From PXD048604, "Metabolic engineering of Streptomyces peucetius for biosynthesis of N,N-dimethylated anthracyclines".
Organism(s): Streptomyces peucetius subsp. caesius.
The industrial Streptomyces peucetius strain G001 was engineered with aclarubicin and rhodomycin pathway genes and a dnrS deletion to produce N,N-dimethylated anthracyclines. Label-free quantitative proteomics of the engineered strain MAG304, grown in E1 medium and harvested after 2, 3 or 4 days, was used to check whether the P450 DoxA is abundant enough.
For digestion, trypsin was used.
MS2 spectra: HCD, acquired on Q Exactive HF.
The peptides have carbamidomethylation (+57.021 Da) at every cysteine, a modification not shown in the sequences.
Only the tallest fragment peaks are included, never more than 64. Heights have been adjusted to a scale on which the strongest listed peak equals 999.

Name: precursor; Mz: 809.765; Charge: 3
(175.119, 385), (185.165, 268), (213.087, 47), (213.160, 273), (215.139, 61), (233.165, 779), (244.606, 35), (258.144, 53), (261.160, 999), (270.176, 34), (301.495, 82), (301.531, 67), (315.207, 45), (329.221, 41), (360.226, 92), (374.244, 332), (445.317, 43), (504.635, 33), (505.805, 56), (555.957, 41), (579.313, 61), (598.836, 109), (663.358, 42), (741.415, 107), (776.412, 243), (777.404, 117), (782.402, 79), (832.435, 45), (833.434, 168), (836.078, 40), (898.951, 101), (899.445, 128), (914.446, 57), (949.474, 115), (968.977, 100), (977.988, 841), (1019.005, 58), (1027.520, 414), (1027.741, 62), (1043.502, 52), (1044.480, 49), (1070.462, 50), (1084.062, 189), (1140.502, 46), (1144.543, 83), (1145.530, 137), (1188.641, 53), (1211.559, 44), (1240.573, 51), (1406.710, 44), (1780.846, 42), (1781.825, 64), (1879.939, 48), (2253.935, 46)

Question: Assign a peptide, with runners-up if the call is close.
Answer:
  FLLVGTMNPEEGELRPQLLDR (99%)

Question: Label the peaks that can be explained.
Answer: y1 175.119 | int(LV-CO) 185.165 | int(LV) 213.160 | a2 233.165 | int(VGT) 258.144 | b2 261.160 | b3 374.244 | y8++ 505.805 | y10++ 598.836 | y11++ 663.358 | y6 741.415 | y13++ 776.412 | y14++ 833.434 | y15++ 898.951 | y16++ 949.474 | y17-H2O++ 968.977 | y17++ 977.988 | y18-NH3++ 1019.005 | y18++ 1027.520 | y19++ 1084.062 | y16-H2O 1879.939

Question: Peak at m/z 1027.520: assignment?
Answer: The peak at m/z 1027.520 is y18++: the last 18 residues (VGTMNPEEGELRPQLLDR), charge 2+.

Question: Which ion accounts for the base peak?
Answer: For m/z 261.160, the assignment is b2: the first 2 residues (FL), charge 1+.

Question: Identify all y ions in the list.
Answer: y1, y6, y8, y10, y11, y13, y14, y15, y16, y17, y18 and y19.

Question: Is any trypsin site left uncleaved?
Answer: There are none.